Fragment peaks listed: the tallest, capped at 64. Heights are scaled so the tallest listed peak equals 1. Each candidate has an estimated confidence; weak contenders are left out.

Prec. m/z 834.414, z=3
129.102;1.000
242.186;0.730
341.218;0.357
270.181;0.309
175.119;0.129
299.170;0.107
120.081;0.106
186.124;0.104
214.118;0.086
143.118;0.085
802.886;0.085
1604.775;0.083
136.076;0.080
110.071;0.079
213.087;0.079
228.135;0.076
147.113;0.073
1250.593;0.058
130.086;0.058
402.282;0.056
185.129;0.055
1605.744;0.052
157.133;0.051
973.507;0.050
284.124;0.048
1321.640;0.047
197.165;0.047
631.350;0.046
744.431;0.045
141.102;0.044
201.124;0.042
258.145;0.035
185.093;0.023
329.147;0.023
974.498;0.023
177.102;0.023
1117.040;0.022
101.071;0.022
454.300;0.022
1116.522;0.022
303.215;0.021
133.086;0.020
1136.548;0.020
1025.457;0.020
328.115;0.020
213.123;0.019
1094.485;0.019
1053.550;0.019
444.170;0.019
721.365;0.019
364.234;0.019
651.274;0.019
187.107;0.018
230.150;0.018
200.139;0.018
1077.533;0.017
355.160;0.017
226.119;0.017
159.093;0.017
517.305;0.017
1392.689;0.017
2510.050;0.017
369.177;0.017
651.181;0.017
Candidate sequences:
1. (+57.02)-VIAINVDDPDAANYNDINDVKR	moderate
Peak identities:
129.10  a1+
136.08  imm(Y)
157.13  int. IA-CO
175.12  y1+
185.09  int. DP-CO
185.13  int. IA
186.12  int. NV-CO
200.14  int. IN-CO
213.09  int. DP
214.12  int. NV
228.14  int. IN
242.19  a2+
270.18  b2+
284.12  int. PDA
299.17  int. AIN
303.22  y2+
328.12  int. DDP
329.15  int. NVD
341.22  b3+
355.16  int. PDAA
402.28  y3+
444.17  int. NVDD
454.30  b4+
517.31  y4+
631.35  y5+
744.43  y6+
802.89  y14++
973.51  y8+
1116.52  y20++
1136.55  y9+
1250.59  y10+
1321.64  y11+
1392.69  y12+
1604.78  y14+

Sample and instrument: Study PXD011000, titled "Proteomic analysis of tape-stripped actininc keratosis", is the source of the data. Sample organism: Homo sapiens. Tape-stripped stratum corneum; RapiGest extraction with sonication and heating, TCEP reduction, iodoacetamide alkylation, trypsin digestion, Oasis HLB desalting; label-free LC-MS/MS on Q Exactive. Conditions of this sample: material: skin stratum corneum (tape strip); clinical group: actinic keratosis lesion. Proteins were digested with trypsin. The fragmentation method was HCD, and the measurements were made on Q Exactive.